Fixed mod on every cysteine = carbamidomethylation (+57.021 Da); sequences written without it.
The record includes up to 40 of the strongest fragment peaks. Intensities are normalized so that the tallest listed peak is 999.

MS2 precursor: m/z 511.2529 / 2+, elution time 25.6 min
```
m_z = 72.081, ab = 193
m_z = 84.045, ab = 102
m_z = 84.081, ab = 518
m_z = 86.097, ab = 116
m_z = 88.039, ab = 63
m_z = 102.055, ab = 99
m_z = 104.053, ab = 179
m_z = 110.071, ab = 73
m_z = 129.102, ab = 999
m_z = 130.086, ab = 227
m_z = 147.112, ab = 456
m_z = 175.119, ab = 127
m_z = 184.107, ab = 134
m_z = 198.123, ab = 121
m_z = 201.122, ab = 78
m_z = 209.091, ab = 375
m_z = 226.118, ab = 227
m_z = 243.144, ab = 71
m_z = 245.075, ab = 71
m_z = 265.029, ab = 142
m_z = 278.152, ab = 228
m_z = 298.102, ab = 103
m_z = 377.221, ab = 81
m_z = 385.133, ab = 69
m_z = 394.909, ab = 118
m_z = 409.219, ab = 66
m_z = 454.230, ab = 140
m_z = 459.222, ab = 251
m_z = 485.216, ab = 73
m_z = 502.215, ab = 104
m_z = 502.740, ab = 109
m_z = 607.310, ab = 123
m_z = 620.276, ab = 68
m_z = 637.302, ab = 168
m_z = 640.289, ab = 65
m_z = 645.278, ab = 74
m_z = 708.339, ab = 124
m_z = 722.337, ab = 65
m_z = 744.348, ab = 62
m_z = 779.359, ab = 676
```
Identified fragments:
y(1): 147.112
y(2): 278.152
y(3): 377.221
y(5): 607.310
y(6): 722.337
y(7): 779.359
y(8)++: 454.230
b(2): 243.144
b(6): 645.278
b(7): 744.348
y(1)-H2O: 129.102
y(1)-NH3: 130.086
b(2)-NH3: 226.118
prec-NH3++: 502.740
imm. V: 72.081
imm. E-H2O: 84.045
imm. K-NH3: 84.081
imm. D: 88.039
imm. E: 102.055
imm. M: 104.053
Call: NKGDTEVMK
Confidence: 99%
Precursor error: +0.2 ppm
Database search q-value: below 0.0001
Observed mass: 1020.491 Da
Order taken from the database: T5-E6

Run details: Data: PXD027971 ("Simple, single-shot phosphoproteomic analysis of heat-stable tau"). The study's record names Macaca mulatta and Rattus norvegicus. Experimental condition: material: dorsolateral prefrontal cortex; time: 15.5 years of age; age group: young; extract: heat-stable fraction, total lysate (unenriched). Enzymatic digestion was performed using trypsin. Mass spectrometer: Q Exactive.